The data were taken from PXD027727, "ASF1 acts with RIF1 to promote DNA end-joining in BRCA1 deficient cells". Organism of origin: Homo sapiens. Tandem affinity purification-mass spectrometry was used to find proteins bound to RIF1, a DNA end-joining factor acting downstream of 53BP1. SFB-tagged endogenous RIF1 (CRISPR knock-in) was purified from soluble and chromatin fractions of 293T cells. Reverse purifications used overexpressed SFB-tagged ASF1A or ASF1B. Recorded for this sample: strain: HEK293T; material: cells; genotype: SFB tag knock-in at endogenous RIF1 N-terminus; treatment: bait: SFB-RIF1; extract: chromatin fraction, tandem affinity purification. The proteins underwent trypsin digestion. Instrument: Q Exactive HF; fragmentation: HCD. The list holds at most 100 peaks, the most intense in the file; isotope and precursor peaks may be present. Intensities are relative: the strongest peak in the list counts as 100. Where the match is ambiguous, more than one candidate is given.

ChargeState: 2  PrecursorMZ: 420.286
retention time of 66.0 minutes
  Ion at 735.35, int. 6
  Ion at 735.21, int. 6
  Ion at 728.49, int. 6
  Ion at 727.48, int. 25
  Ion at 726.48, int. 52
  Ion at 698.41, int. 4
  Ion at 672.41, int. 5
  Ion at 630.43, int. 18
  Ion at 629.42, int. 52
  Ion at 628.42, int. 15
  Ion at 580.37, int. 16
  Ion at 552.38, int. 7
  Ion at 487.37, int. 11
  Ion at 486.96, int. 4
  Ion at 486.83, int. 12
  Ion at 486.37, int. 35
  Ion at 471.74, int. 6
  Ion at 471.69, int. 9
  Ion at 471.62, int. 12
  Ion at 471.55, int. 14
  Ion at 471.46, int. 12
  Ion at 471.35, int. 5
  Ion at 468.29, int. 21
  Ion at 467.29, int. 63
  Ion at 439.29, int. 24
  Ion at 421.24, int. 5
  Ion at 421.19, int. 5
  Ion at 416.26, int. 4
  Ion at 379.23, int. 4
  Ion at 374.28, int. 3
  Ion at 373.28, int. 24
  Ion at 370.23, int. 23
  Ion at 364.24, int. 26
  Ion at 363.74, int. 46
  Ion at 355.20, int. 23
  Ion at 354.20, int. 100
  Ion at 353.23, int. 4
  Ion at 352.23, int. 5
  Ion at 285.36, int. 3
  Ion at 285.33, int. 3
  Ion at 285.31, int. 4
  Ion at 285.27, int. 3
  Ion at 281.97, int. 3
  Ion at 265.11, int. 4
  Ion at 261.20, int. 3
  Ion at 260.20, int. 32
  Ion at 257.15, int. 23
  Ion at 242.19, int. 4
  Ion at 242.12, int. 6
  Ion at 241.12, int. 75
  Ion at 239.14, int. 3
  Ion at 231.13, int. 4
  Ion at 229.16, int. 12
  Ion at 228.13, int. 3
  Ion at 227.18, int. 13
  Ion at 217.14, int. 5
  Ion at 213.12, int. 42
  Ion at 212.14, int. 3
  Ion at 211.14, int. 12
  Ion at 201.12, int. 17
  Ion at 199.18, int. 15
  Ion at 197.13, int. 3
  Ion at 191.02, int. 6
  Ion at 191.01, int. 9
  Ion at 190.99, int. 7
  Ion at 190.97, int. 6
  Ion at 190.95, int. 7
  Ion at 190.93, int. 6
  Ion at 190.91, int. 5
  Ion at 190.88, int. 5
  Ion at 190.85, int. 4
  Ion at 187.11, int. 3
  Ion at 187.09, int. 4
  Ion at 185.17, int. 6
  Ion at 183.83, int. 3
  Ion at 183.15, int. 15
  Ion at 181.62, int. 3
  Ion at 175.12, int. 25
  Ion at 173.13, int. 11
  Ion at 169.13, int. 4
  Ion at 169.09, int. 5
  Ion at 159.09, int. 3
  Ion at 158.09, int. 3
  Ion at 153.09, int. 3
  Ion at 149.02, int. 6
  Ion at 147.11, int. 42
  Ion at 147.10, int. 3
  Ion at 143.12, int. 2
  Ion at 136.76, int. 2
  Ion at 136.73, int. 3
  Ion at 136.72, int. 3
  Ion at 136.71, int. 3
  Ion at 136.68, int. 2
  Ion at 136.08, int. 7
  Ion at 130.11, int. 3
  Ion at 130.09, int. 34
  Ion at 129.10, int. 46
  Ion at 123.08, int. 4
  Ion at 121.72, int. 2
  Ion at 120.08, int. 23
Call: LPE(+14.02)LLLK
Assignment confidence: 0.90
Close rivals: -
Mods: methylation on E3 | Calculated mass: 838.5528 Da | Intensity explained: 72% | Backbone bonds with an ion: 6 of 6 | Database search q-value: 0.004 | Precursor neutral mass: 838.557 Da | Residues the ladder does not order: none
Fragment matches:
- 129.10: y1-H2O
- 130.09: y1-NH3
- 130.11: y1-H2O isotope
- 147.11: y1
- 183.15: a2
- 199.18: int(LL-CO)
- 211.14: b2
- 213.12: int(PE(+14.02)-CO)
- 227.18: int(LL)
- 229.16: int(E(+14.02)L-CO)
- 239.14: int(E(+14.02)L-H2O)
- 241.12: int(PE(+14.02))
- 242.12: int(PE(+14.02)) isotope
- 242.19: y2-H2O
- 257.15: int(E(+14.02)L)
- 260.20: y2
- 261.20: y2 isotope
- 352.23: int(E(+14.02)LL-H2O)
- 354.20: b3
- 355.20: b3 isotope
- 363.74: y6²⁺
- 364.24: y6²⁺ isotope
- 370.23: int(E(+14.02)LL)
- 373.28: y3
- 374.28: y3 isotope
- 439.29: a4
- 467.29: b4
- 468.29: b4 isotope
- 486.37: y4
- 487.37: y4 isotope
- 552.38: a5
- 580.37: b5
- 629.42: y5
- 630.43: y5 isotope
- 726.48: y6
- 727.48: y6 isotope
- 728.49: y6 2nd isotope